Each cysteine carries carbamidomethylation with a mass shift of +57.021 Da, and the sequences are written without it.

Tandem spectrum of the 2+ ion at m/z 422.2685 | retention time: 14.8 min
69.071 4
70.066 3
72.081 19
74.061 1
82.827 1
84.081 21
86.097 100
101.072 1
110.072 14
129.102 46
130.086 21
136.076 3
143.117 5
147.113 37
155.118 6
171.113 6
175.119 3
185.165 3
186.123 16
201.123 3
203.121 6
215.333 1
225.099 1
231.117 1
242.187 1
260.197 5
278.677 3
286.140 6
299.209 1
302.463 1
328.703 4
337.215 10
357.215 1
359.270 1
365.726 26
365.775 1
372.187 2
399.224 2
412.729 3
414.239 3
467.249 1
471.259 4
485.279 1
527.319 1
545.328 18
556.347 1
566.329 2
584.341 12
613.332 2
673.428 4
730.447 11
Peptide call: IGKGEVIK [85%]; LGKGEVIK [15%]
Elemental formula: C38H70N10O11
Explained intensity: 84%
Cleavages seen: 6 of 7
Fragment annotation, assuming the first: 72.081 imm(V); 84.081 imm(K-NH3); 86.097 imm(L/I); 129.102 y1-H2O; 130.086 y1-NH3; 143.117 a2; 147.113 y1; 171.113 b2; 186.123 int(GK); 242.187 y2-H2O; 260.197 y2; 286.140 int(GEV); 299.209 b3; 328.703 y6-NH3++; 337.215 y6++; 357.215 y7-NH3++; 359.270 y3; 365.726 y7++; 372.187 int(GKGE); 399.224 int(GEVI); 485.279 b5; 527.319 y5-H2O; 545.328 y5; 556.347 a6; 566.329 b6-H2O; 584.341 b6; 673.428 y6; 730.447 y7

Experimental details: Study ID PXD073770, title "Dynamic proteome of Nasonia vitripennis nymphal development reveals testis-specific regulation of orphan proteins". In terms of species, the sample is from Nasonia vitripennis. Digest: trypsin. The instrument was Q Exactive HF.